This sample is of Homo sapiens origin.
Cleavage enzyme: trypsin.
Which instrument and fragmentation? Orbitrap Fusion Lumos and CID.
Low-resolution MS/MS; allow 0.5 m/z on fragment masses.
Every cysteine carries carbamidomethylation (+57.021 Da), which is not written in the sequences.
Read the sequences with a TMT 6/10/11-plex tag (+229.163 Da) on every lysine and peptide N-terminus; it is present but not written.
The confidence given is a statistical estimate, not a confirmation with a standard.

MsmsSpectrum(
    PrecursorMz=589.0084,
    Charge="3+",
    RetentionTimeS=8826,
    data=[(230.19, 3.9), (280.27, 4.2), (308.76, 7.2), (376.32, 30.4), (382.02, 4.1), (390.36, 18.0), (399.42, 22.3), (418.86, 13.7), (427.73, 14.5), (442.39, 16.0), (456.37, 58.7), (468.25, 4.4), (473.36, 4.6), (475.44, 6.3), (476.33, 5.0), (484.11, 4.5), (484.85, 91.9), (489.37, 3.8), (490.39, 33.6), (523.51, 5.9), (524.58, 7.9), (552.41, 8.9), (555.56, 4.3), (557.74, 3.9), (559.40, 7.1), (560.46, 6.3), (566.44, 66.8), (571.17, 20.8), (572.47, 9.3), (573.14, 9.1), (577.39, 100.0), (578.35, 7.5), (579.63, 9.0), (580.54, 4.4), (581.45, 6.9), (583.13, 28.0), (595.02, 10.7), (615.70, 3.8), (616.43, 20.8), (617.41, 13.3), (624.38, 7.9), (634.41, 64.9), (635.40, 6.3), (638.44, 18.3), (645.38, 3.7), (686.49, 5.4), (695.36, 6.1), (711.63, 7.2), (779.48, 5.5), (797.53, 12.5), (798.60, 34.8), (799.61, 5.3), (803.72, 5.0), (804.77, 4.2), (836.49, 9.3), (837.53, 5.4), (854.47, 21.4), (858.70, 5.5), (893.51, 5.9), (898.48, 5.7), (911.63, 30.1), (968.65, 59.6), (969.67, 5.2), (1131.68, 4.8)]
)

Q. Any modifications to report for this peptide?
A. None to report.

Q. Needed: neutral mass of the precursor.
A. M = (m/z − 1.00728) × 3 = 1764.003 Da.

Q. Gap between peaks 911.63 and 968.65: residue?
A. Peak-to-peak difference 57.02; matches glycine (G), residue mass 57.02.

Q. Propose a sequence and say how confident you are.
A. ILMPNIGYGSNK
Estimated confidence: 99%

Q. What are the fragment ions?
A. y1 (376.32), y5(2+) (399.42), y6-18(2+) (418.86), y6(2+) (427.73), b2 or b6(2+) (456.37), y2-17 (473.36), y2 (490.39), b8(2+) (566.44), y3 (577.39), y3+i (578.35), parent-18(3+) (583.13), b9(2+) (595.02), y4-18 (616.43), y4 (634.41), y4+i (635.40), b10(2+) (638.44), b11-18(2+) (686.49), y5-18 (779.48), y5 (797.53), b5 (798.60), b5+i (799.61), y6-18 (836.49), y6 (854.47), b6 (911.63), b7 (968.65), b7+i (969.67), b8 (1131.68)

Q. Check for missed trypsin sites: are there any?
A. No missed cleavages.

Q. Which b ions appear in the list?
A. b5, b6, b7, b8, b9 and b10.

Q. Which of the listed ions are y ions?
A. y1, y2, y3, y4, y5 and y6.